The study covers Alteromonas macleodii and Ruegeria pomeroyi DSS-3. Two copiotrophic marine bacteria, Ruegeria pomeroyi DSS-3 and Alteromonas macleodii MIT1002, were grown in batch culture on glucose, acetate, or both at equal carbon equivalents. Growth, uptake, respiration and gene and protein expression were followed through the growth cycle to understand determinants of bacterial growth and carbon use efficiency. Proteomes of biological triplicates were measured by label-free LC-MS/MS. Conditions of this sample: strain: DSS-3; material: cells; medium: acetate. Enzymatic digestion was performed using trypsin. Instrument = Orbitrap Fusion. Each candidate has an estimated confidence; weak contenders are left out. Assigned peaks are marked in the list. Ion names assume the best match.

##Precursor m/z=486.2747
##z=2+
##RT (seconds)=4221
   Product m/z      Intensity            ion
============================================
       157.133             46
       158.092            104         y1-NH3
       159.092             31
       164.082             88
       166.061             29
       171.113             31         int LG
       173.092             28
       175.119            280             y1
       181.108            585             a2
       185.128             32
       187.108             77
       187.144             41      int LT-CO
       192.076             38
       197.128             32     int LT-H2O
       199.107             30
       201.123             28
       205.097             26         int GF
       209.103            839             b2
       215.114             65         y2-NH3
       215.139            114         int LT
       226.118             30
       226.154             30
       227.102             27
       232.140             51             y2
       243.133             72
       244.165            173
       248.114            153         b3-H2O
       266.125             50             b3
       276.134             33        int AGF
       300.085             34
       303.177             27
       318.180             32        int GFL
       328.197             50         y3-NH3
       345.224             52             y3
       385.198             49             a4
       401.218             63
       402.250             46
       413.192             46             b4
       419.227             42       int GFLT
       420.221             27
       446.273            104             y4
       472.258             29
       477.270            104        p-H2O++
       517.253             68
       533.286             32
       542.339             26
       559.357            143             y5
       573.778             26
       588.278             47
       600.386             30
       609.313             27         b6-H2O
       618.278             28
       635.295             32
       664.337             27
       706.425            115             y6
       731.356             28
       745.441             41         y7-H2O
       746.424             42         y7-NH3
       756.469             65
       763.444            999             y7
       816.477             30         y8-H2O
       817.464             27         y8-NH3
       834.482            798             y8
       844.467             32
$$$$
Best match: HAGFLTLGR
Certainty: 99%
Other contenders: none
Precursor error: -0.0 ppm | Matched intensity: 78% | Cleavages seen: 8 of 8